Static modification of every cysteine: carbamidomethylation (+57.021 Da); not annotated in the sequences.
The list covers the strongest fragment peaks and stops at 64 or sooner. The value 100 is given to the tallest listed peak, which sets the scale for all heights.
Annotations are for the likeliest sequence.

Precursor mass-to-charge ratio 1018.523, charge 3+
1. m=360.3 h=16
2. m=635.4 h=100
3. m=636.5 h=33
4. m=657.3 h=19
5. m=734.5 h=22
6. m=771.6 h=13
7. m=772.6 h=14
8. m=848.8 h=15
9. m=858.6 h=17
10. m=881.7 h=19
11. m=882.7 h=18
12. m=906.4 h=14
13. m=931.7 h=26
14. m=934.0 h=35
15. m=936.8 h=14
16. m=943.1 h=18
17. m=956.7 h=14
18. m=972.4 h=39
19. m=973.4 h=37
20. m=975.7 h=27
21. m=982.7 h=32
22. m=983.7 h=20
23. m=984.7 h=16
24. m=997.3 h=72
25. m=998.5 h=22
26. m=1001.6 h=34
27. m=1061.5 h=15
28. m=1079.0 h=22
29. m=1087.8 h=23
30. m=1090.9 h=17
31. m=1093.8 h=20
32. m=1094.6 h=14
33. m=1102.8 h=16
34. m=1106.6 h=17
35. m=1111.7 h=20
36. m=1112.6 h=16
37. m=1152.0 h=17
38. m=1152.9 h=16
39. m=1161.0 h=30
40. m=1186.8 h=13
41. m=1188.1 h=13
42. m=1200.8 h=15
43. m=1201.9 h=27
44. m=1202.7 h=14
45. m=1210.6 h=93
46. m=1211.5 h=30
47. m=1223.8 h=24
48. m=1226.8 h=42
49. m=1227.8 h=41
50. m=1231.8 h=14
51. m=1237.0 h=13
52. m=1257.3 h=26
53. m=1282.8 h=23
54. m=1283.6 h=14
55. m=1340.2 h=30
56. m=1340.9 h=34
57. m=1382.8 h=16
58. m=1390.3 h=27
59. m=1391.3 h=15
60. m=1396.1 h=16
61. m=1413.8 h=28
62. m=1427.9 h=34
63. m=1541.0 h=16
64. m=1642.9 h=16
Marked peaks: 635.4 y5+ | 636.5 y5+ M+1 | 734.5 y6+ | 858.6 b8+ | 881.7 y7+ | 972.4 b18++ | 982.7 y8+ | 983.7 y8+ M+1 | 1111.7 y9+ | 1112.6 y9+ M+1 | 1161.0 b21++ | 1200.8 b11+ | 1226.8 y10+ | 1227.8 y10+ M+1 | 1541.0 y13+
Peptide: DLEGKDLSDKVIVTNSIDETFVPYVEK (secure, 99%)
Mods: none
Chemical formula: C136H217N31O48
Monoisotopic mass: 3052.5492 Da
Share of listed intensity explained: 29%
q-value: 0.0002
Source protein: Pyruvate kinase (pyk, Q99TG5)
Precursor neutral mass: 3052.547 Da
Residues the ladder does not order: D1-S8, D9-V11, I12-T14, N15-I17, P23-K27

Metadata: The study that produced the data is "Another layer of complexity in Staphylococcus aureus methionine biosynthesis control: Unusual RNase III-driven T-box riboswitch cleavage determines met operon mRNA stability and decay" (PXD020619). This one is from Staphylococcus aureus subsp. aureus str. Newman. Proteins were digested with trypsin. Ions fragmented via CID. Fragment masses are of low resolution, good to about 0.5 m/z.